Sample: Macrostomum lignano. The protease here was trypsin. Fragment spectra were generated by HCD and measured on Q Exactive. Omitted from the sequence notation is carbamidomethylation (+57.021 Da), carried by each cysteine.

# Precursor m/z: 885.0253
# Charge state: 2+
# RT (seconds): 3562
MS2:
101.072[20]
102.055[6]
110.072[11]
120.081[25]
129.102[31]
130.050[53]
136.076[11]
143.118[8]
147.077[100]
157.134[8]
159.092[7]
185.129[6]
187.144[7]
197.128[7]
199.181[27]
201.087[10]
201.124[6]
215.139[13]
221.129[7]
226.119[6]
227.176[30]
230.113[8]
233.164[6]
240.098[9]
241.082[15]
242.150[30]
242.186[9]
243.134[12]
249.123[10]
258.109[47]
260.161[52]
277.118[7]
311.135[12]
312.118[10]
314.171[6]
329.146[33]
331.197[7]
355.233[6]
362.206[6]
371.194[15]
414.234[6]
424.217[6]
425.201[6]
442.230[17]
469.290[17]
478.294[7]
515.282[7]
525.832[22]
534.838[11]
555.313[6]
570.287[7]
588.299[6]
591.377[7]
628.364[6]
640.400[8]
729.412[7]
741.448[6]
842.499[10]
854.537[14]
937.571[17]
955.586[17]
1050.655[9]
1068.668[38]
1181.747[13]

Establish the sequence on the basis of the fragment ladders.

Precursor m/z 885.0253, charge 2+, neutral mass 1768.036 Da.

Starting from water plus a proton (19.018), the y series reads from the C-terminus:
y1 147.077: +128.059 = Q
y2 260.161: +113.084 = L/I
y3 331.197: +71.036 = A
y5 588.299: +257.102 = tentatively A + W, or C(+57.02) + P, or E + Q, order unknown
What remains between the final y ion and the whole peptide (MH+)? 1180.74 = a gap that this step does not resolve

b series read N-terminus first; origin at a proton (1.007):
b2 227.176: +226.169 = a gap consistent with L/I + L/I
b(n) 640.400: +413.224 = a gap that this step does not resolve
b(n) 741.448: +101.048 = T
b(n) 854.537: +113.089 = L/I
b(n) 955.586: +101.049 = T
b(n) 1068.668: +113.082 = L/I
b(n) 1181.747: +113.079 = L/I

So far the sequence reads <gap 226.169><gap 413.224>TLTLL<gap 257.102>ALQ, with masses in place of the unread parts. Any L could be I.

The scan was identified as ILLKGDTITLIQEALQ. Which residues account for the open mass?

Gap 226.169 -> IL (226.168)
Gap 413.224 -> LKGD (413.227)
Gap 257.102 -> QE (257.101)
Calculated mass 1768.035 Da; observed 1768.036 Da.

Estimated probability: 0.99
Fragment annotation:
  147.077 y1
  130.050 y1-NH3
  260.161 y2
  258.109 int(QE)
  1068.668 b10
  329.146 int(QEA)
  242.150 y2-H2O
  227.176 b2
  199.181 a2
  525.832 b10-H2O²⁺
  101.072 imm. Q
  442.230 y4-H2O
  937.571 b9-H2O
  469.290 b9-H2O²⁺
  955.586 b9
  371.194 int(IQE)
  854.537 b8
  1181.747 b11
  215.139 int(TI)
  243.134 y2-NH3
  311.135 int(QEA-H2O)
  534.838 b10²⁺
  201.087 int(EA)
  242.186 int(LK)
  240.098 int(QE-H2O)
  1050.655 b10-H2O
  640.400 b6
  230.113 int(QE-CO)
  157.134 int(AL-CO)
  478.294 b9²⁺
  570.287 y5-H2O
  187.144 int(TI-CO)
  591.377 b11²⁺
  197.128 int(TI-H2O)
  331.197 y3
  314.171 y3-NH3
  741.448 b7
  102.055 imm. E
  588.299 y5
  355.233 int(LIQ)
  414.234 int(LKGD)
  185.129 int(AL)